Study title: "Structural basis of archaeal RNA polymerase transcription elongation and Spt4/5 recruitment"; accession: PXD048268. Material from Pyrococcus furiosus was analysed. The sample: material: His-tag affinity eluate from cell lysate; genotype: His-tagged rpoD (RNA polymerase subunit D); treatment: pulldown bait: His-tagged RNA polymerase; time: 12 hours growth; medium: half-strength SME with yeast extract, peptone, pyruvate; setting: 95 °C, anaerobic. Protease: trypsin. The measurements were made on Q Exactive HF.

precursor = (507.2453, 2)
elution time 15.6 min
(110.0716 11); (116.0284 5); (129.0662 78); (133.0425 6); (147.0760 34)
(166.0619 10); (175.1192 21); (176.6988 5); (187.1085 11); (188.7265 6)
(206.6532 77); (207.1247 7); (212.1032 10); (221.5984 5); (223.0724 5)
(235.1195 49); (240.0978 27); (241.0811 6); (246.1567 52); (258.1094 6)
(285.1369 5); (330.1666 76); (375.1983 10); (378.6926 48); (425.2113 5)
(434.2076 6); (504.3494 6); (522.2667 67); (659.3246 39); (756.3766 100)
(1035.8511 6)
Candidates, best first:
- EQPHFEAR (confidence 99%)
Molecular formula: C44H64N14O14; Error: +3.4 ppm; Matched intensity: 66%; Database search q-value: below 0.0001; Source protein: DNA-directed RNA polymerase subunit beta (PF1564, Q8U0M3); Observed mass: 1012.476 Da
Annotation: 756.3766 [y6] | 330.1666 [y5 2+] | 522.2667 [y4] | 246.1567 [y2] | 235.1195 [internal PH] | 378.6926 [y6 2+] | 659.3246 [y5] | 240.0978 [b2-H2O] | 175.1192 [y1] | 110.0716 [immonium H] | 375.1983 [y3] | 207.1247 [internal PH-CO] | 434.2076 [y7-NH3 2+] | 241.0811 [b2-NH3] | 258.1094 [b2] | 285.1369 [internal HF]